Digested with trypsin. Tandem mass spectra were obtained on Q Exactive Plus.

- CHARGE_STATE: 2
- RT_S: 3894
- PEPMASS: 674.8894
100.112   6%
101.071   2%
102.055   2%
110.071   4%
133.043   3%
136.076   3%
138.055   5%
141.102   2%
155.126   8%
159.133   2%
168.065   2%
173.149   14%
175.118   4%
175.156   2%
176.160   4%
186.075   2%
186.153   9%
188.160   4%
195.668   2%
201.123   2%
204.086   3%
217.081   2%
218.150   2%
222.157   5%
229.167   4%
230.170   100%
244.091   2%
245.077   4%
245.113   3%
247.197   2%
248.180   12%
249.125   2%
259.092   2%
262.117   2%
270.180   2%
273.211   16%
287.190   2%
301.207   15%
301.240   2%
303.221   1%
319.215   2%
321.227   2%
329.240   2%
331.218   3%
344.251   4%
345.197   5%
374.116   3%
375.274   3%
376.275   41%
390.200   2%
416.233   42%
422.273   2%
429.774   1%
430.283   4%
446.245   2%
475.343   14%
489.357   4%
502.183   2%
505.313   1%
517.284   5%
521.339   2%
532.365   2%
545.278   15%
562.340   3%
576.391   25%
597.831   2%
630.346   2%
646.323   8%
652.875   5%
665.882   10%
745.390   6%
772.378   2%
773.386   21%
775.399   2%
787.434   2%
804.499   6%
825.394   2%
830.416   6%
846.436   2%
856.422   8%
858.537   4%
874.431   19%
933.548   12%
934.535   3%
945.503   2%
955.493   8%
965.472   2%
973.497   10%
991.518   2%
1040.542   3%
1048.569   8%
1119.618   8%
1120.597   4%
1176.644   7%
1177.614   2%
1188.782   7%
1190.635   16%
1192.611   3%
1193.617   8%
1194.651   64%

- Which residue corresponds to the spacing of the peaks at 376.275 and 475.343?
  The difference is 99.068, which corresponds to valine (V), residue mass 99.068.

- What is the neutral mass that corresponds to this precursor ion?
  Subtract 1.00728 from the m/z and multiply the result by 2: 1347.764 Da.

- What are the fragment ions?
  y1 376.275; y2 475.343; y3 576.391; y5 804.499; y6 933.548; y7 1048.569; b1 301.207; b2 416.233; b3 545.278; b5 773.386; b6 874.431; b7 973.497; b6-H2O 856.422; b7-H2O 955.493; a1 273.211; a3 517.284; a5 745.390; a6 846.436; a7 945.503; precursor-H2O(2+) 665.882; int DEE 374.116; imm E 102.055; intact tag 230.170

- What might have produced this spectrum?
  (tmt)-ADEEVTVK(tmt) [very strong, 98%]

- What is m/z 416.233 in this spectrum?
  The peak at m/z 416.233 belongs to b2, i.e. the first 2 residues (AD), charge 1+.

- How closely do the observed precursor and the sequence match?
  The deviation from the calculated m/z of 674.8898 is -0.7 ppm.